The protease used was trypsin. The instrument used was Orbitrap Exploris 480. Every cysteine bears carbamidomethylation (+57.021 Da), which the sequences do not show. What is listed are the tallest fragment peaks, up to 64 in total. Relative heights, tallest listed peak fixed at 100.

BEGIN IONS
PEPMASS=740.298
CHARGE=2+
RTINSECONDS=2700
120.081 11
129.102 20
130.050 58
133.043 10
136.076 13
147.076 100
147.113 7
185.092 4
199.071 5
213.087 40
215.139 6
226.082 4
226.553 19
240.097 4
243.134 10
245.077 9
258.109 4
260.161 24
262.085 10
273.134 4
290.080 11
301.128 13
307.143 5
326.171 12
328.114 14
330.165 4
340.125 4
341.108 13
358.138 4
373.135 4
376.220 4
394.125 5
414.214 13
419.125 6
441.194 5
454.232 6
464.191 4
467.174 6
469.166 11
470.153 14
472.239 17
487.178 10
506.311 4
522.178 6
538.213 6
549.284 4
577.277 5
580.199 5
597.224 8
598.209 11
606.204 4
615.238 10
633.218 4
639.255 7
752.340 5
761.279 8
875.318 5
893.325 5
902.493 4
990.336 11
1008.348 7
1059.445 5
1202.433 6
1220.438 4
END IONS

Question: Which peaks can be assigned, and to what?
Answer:
y1: 147.076
y2: 260.161
y4: 472.239
b3: 358.138
b4: 487.178
b5: 615.238
b7: 893.325
b8: 1008.348
b10: 1220.438
y1-NH3: 130.050
y2-NH3: 243.134
y4-H2O: 454.232
b2-NH3: 226.082
b3-H2O: 340.125
b3-NH3: 341.108
b4-H2O: 469.166
b4-NH3: 470.153
b5-H2O: 597.224
b5-NH3: 598.209
b6-NH3: 761.279
b7-H2O: 875.318
b8-H2O: 990.336
b10-H2O: 1202.433
internal-DP-CO: 185.092
internal-DP: 213.087
internal-EQ-H2O: 240.097
internal-DE: 245.077
internal-EQ: 258.109
internal-PDL: 326.171
internal-DDP: 328.114
internal-DEQ: 373.135
internal-YDD: 394.125
imm Y: 136.076

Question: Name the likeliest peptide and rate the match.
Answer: QNDEQYDDPDLQ 0.99

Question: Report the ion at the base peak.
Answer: Identity of m/z 147.076: y1 - the last residue (Q), charge 1+.